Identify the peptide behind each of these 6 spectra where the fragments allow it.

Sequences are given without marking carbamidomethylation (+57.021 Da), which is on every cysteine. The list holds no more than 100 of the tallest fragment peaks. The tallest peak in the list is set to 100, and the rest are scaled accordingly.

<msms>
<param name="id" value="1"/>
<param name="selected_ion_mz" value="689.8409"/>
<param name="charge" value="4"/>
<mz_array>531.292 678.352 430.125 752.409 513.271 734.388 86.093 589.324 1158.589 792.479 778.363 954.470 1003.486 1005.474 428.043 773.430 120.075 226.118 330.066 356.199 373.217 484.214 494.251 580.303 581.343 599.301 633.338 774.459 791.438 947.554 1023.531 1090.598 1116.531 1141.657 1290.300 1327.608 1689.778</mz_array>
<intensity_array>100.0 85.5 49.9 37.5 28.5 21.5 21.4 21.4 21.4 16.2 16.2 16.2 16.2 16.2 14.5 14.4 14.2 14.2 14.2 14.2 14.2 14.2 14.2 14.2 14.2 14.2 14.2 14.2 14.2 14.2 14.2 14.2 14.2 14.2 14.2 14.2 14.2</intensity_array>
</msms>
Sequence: T(ph)QTAPVATPQELADYDAIIFGTPTR (40%); TQTAPVATPQELADY(ph)DAIIFGTPTR (15%); TQTAPVAT(ph)PQELADYDAIIFGTPTR (15%); TQT(ph)APVATPQELADYDAIIFGTPTR (10%)
The site of the modification is ambiguous.
Fragment assignments, assuming the first:
373.22	y(3)
531.29	y(5)
678.35	y(6)
791.44	y(7)
1090.60	y(10)
356.20	y(3)-NH3
513.27	y(5)-H2O
773.43	y(7)-H2O
580.30	b(6)-H3PO4
226.12	internal-PQ
86.09	L/I immonium

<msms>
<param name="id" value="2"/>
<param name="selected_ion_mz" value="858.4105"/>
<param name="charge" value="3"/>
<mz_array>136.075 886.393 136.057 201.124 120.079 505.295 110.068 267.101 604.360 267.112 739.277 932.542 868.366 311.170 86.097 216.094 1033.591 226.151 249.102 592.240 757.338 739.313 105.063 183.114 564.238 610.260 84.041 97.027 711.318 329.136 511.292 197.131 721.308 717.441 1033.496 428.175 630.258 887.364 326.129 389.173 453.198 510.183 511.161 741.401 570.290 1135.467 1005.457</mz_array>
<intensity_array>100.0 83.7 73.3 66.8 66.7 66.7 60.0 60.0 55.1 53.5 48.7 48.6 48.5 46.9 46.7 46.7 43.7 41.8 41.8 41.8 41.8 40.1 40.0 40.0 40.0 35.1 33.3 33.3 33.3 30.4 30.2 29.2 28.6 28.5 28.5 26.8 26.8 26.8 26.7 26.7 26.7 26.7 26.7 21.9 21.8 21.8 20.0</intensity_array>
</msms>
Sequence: EVDEHEFFYSQETGGTIVSSALK (90%)
PTMs: none
Theoretical neutral mass: 2572.1969 Da
Precursor mass error: +4.9 ppm
Fragment assignments:
505.30	y(5)
604.36	y(6)
717.44	y(7)
932.54	y(10)
1033.59	y(11)
739.28	b(6)
326.13	b(3)-H2O
592.24	b(5)-H2O
201.12	a(2)
86.10	L/I immonium
110.07	H immonium
120.08	F immonium
136.08	Y immonium

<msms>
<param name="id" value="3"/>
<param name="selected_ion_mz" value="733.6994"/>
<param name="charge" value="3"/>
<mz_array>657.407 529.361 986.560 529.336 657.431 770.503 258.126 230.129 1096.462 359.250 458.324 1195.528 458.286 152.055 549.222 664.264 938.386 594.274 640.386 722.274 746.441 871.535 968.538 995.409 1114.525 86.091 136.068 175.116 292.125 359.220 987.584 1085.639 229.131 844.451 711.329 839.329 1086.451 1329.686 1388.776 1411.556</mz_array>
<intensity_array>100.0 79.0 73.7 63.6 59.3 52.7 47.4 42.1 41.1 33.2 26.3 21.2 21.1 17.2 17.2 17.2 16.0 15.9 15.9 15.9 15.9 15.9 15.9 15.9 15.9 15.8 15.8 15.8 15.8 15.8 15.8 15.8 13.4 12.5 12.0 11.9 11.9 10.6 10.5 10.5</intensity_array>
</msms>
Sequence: AWYQDEGYTVDTIQAVLAR (99%)
PTMs: none
Theoretical neutral mass: 2198.0644 Da
Precursor mass error: +5.4 ppm
Fragment assignments:
175.12	y(1)
529.34	y(5)
657.41	y(6)
770.50	y(7)
871.54	y(8)
986.56	y(9)
1085.64	y(10)
258.13	b(2)
664.26	b(5)
229.13	y(2)-NH3
640.39	y(6)-NH3
968.54	y(9)-H2O
1388.78	y(13)-H2O
995.41	b(8)-H2O
1195.53	b(10)-H2O
1411.56	b(12)-H2O
230.13	a(2)

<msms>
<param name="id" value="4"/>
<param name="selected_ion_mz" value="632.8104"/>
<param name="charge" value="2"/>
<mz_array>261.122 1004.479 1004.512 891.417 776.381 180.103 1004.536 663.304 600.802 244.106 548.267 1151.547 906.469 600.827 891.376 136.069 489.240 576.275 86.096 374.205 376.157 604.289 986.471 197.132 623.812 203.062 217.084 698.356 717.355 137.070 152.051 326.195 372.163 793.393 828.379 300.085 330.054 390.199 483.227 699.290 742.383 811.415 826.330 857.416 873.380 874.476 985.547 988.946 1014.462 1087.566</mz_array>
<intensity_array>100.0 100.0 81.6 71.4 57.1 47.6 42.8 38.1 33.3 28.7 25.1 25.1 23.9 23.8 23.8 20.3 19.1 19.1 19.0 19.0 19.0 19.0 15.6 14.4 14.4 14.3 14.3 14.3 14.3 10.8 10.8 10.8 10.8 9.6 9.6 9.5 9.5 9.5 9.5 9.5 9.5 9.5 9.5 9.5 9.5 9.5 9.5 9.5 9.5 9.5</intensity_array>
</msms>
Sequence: IM(ox)IDLDGTENK (99%)
PTMs: oxidation on M2
Theoretical neutral mass: 1263.6017 Da
Precursor mass error: +3.6 ppm
Fragment assignments:
390.20	y(3)
548.27	y(5)
663.30	y(6)
776.38	y(7)
891.42	y(8)
1004.51	y(9)
1151.55	y(10)
576.28	y(10)(2+)
261.12	b(2)
374.21	b(3)
489.24	b(4)
717.36	b(6)
1004.48	b(9)
873.38	y(8)-H2O
986.47	y(9)-H2O
197.13	b(2)-CH4SO
857.42	b(8)-H2O
623.81	parent-H2O(2+)
376.16	internal-M(ox)ID
86.10	L/I immonium

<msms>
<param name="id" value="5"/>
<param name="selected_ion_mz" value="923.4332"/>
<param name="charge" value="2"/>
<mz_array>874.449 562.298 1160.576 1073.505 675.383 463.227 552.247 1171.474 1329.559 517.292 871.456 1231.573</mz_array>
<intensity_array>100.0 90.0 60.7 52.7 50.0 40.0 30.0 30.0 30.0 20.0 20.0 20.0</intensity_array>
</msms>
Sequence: (pyro)-QLTHVLSDDS(ph)VAEQLK (60%); (pyro)-QLTHVLS(ph)DDSVAEQLK (30%)
The site of the modification is ambiguous.
Fragment assignments, assuming the first:
517.29	y(4)
1171.47	y(10)
463.23	b(4)
562.30	b(5)
675.38	b(6)
1329.56	b(12)
871.46	y(8)-H3PO4
1073.51	y(10)-H3PO4
1160.58	b(11)-H3PO4
1231.57	b(12)-H3PO4
874.45	parent-H3PO4(2+)

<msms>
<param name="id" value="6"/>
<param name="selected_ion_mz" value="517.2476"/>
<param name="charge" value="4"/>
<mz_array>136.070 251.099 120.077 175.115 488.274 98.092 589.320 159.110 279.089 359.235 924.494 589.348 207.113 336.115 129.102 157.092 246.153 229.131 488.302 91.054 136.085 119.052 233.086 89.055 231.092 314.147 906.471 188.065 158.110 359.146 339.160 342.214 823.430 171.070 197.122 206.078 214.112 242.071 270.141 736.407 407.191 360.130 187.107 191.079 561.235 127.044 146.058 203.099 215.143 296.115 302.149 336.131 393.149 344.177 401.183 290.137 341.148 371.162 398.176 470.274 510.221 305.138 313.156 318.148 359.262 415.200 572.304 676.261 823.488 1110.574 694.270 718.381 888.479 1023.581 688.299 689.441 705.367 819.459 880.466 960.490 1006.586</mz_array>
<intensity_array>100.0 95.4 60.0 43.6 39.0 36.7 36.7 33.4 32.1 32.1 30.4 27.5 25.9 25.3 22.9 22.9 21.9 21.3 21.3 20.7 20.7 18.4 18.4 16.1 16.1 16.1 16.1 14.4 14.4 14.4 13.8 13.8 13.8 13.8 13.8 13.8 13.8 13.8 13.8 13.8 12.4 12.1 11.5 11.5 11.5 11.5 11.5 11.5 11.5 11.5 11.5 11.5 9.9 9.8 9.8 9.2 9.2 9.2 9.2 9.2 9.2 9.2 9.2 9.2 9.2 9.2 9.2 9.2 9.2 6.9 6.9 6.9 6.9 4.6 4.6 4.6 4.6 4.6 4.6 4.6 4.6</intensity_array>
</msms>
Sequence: DYGVGSDVYSVTSFTELAR (99%)
PTMs: none
Theoretical neutral mass: 2064.9640 Da
Precursor mass error: -1.3 ppm
Fragment assignments:
175.12	y(1)
246.15	y(2)
359.24	y(3)
488.27	y(4)
589.32	y(5)
736.41	y(6)
823.43	y(7)
924.49	y(8)
1110.57	y(10)
336.12	b(3)
694.27	b(7)
229.13	y(2)-NH3
342.21	y(3)-NH3
470.27	y(4)-H2O
572.30	y(5)-NH3
718.38	y(6)-H2O
906.47	y(8)-H2O
561.24	b(6)-H2O
676.26	b(7)-H2O
251.10	a(2)
344.18	internal-TEL
120.08	F immonium

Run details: This sample is of Escherichia coli origin. Proteolysis: trypsin. Mass spectrometer: TripleTOF 5600.